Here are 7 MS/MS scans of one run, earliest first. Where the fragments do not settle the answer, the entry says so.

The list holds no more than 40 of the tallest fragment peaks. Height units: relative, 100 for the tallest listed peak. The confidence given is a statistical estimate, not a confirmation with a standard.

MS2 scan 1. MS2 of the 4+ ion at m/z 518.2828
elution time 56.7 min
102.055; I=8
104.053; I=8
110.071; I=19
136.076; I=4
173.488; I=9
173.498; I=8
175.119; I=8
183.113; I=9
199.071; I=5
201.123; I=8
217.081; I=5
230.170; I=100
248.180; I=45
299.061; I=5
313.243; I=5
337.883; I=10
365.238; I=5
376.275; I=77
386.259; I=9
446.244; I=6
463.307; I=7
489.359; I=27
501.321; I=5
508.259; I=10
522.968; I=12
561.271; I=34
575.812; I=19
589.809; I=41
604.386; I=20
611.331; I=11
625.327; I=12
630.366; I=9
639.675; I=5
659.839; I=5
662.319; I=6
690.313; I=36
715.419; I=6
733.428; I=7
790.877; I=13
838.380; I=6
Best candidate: [TMT6plex]-SEDEMK[TMT6plex]ASEDLK[TMT6plex] as its M+1 isotope [0.99]
Ion assignments: 230.170 = cleaved tag, 376.275 = y1, 589.809 = b6^2+, 690.313 = b4, 561.271 = b3, 489.359 = y2, 604.386 = y3, 790.877 = b10^2+, 625.327 = b7^2+, 104.053 = imm(M), 102.055 = imm(E), 733.428 = y4, 662.319 = a4, 446.244 = b2, 715.419 = y4-18, 217.081 = int. SE, 199.071 = int. SE-18, 659.839 = b8-18^2+

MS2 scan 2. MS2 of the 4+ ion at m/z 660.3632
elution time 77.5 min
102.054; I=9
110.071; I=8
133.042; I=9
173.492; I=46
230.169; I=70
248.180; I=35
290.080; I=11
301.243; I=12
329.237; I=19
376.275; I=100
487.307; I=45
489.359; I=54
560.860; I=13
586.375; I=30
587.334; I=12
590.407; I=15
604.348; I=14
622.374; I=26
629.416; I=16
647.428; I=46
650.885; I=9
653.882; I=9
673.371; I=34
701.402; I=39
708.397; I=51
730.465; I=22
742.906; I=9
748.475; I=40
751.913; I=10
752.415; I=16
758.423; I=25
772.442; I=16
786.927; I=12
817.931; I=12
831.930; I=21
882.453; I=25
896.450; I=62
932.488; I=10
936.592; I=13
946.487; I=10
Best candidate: [TMT6plex]-VSAVN[Deamidated]GAGK[TMT6plex]GDSC[Carbamidomethyl]EVTGTIK[TMT6plex] [0.99]
Ion assignments: 376.275 = y1, 230.169 = cleaved tag, 896.450 = b14^2+, 489.359 = y2, 708.397 = b11^2+, 647.428 = y4, 487.307 = b3, 748.475 = y5, 701.402 = b5, 586.375 = b4, 622.374 = b9^2+, 758.423 = b6, 730.465 = y5-18, 831.930 = b13^2+, 329.237 = b1, 629.416 = y4-18, 752.415 = b12^2+ isotope, 590.407 = y3, 587.334 = int. GK[TMT6plex]GD, 301.243 = a1, 290.080 = int. C[Carbamidomethyl]E, 932.488 = y14-17^2+, 751.913 = b12^2+, 650.885 = b10^2+, 742.906 = b12-18^2+, 102.054 = imm(E), 133.042 = imm(C(cam))

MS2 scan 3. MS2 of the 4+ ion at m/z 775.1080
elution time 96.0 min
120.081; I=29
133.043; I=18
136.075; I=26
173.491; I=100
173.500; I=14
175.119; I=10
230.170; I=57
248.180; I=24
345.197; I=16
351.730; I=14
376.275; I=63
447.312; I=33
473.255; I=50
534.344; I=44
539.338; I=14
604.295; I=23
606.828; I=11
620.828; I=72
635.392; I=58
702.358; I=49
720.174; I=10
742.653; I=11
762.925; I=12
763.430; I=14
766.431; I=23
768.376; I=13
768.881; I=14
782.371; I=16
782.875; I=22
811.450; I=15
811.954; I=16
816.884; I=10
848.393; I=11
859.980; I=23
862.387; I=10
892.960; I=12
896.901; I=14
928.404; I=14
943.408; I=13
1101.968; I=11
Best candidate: [TMT6plex]-DLRPQDTGQYC[Carbamidomethyl]C[Carbamidomethyl]C[Carbamidomethyl]FGDQMTSAK[TMT6plex] as its M+1 isotope [0.99]
Ion assignments: 620.828 = b9^2+, 376.275 = y1, 635.392 = y4, 230.170 = cleaved tag, 702.358 = b10^2+, 534.344 = y3, 447.312 = y2, 120.081 = imm(F), 136.075 = imm(Y), 766.431 = y5, 782.875 = b11^2+ isotope, 133.043 = imm(C(cam)), 345.197 = b1, 782.371 = b11^2+, 1101.968 = b16^2+, 862.387 = b12^2+

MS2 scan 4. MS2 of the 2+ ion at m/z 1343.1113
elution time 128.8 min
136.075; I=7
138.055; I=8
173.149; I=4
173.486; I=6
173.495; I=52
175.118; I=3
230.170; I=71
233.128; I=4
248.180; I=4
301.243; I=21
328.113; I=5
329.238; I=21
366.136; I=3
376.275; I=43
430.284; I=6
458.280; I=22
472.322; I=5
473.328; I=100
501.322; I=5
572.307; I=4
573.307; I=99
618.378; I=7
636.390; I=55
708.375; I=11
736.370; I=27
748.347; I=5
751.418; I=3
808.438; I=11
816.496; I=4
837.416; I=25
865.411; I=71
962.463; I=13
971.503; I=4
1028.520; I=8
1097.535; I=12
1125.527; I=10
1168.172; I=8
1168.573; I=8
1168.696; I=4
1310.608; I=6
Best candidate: [TMT6plex]-VEDYEPYPDDGM[Oxidation]GYGDYPK[TMT6plex] as its M+1 isotope [0.85]; or [TMT6plex]-VEDYEPYP[Oxidation]DDGMGYGDYPK[TMT6plex] as its M+1 isotope [0.10]
The peaks do not settle the modification site.
Ion assignments (top candidate): 473.328 = y2, 573.307 = b3, 865.411 = b5, 230.170 = cleaved tag, 636.390 = y3, 376.275 = y1, 736.370 = b4, 837.416 = a5, 458.280 = b2, 301.243 = a1, 329.238 = b1, 962.463 = b6, 1097.535 = a7, 808.438 = y5, 708.375 = a4, 1125.527 = b7, 1028.520 = y7, 1168.573 = y9-64, 618.378 = y3-18, 136.075 = imm(Y), 430.284 = a2, 1310.608 = p-64^2+, 328.113 = int. PDD, 971.503 = y6, 751.418 = y4

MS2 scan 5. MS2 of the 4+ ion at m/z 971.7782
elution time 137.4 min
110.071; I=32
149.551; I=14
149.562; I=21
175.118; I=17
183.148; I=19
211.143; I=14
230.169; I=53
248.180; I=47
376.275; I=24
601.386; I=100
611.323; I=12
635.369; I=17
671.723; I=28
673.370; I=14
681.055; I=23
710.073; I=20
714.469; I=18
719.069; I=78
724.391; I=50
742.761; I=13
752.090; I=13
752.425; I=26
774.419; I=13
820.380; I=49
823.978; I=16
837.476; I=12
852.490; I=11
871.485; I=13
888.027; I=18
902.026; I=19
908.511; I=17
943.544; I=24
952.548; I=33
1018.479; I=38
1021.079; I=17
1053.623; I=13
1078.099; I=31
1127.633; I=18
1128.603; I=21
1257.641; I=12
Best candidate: [TMT6plex]-TADGVTLTGINQTGDQALQNK[TMT6plex]PSSDLSVPGNPAR as its M+3 isotope [0.45]; or [TMT6plex]-TADGVTLTGIN[Deamidated]QTGDQALQNK[TMT6plex]PSSDLSVPGNPAR as its M+2 isotope [0.05]
The 1 Da shift has two readings: isotope or deamidation.
Ion assignments (top candidate): 230.169 = cleaved tag, 175.118 = y1, 673.370 = b5, 774.419 = b6, 611.323 = y6

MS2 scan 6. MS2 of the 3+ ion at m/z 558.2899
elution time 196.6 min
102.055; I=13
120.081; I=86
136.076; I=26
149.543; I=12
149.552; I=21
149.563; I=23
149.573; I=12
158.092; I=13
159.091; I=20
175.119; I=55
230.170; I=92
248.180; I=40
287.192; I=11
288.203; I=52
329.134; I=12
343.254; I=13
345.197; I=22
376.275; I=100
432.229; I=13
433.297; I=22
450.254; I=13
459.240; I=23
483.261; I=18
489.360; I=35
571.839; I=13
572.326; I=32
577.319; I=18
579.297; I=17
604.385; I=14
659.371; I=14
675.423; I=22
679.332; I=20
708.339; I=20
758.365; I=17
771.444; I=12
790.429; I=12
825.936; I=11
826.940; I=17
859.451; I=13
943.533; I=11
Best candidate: [TMT6plex]-GYEEWLLNEIR with a sodium ion in place of a proton (+21.982 Da) (unlocalised) [0.90]
Ion assignments: 230.170 = cleaved tag, 175.119 = y1, 288.203 = y2, 136.076 = imm(Y), 159.091 = imm(W), 708.339 = b4, 483.261 = y7^2+, 579.297 = b3, 450.254 = b2, 102.055 = imm(E), 158.092 = y1-17, 287.192 = b1

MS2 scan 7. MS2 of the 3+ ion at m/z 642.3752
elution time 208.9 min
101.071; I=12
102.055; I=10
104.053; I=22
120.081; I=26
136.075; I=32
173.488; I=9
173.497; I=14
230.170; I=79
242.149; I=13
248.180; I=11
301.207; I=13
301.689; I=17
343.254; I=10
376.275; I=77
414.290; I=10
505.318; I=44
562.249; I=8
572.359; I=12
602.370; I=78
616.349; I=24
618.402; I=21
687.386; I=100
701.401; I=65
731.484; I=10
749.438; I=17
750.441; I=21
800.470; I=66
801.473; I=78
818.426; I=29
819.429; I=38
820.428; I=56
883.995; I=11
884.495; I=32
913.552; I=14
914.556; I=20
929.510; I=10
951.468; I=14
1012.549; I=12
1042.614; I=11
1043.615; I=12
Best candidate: no reliable match

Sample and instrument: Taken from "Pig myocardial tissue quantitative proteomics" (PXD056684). The specimen is from Sus scrofa domesticus. Protease used: trypsin. Mass spectrometer: Orbitrap Fusion. Fragmentation method: HCD.